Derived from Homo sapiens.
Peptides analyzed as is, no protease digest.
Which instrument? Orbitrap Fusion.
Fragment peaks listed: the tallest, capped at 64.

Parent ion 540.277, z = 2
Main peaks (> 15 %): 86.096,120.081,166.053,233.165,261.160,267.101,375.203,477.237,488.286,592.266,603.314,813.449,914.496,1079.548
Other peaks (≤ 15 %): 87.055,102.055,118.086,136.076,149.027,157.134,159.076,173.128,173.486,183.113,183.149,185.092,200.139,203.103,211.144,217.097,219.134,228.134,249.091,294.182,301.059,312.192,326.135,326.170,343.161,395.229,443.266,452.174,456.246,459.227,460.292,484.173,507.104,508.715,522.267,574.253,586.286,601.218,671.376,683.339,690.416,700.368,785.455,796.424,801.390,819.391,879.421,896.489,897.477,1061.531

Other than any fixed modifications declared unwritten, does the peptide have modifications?
Yes. Modification list: oxidation on M9.

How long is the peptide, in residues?
Number of residues: 9.

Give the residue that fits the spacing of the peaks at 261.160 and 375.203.
Observed 114.043, residue mass 114.043, matched to asparagine (N).

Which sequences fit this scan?
* FLNIDPITM[Oxidation]: very strong

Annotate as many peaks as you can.
  267.101 y2
  813.449 b7
  166.053 y1
  477.237 y4
  603.314 b5
  914.496 b8
  120.081 F immonium
  86.096 L/I immonium
  1079.548 precursor
  233.165 a2
  375.203 b3
  592.266 y5
  261.160 b2
  488.286 b4
  819.391 y7
  249.091 y2-18
  228.134 int. LN
  203.103 y2-64
  460.292 a4
  343.161 int. NID
  700.368 b6
  183.149 int. PI-28
  200.139 int. LN-28
  312.192 int. PIT
  796.424 b7-17
  211.144 int. PI
  586.286 b5-17
  87.055 N immonium
  459.227 y4-18
  897.477 b8-17
  456.246 int. LNID
  896.489 b8-18
  574.253 y5-18
  102.055 y1-64
  326.170 int. IDP
  294.182 int. PIT-18
  683.339 b6-17
  785.455 a7

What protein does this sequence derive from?
ERBB receptor feedback inhibitor 1 (ERRFI1, Q9UJM3), residues 44 to 52.

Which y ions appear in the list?
y1, y2, y4, y5 and y7.

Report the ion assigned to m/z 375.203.
mz=375.203; ion=b3; description=the first 3 residues (FLN), charge 1+

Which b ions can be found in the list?
b2, b3, b4, b5, b6, b7 and b8.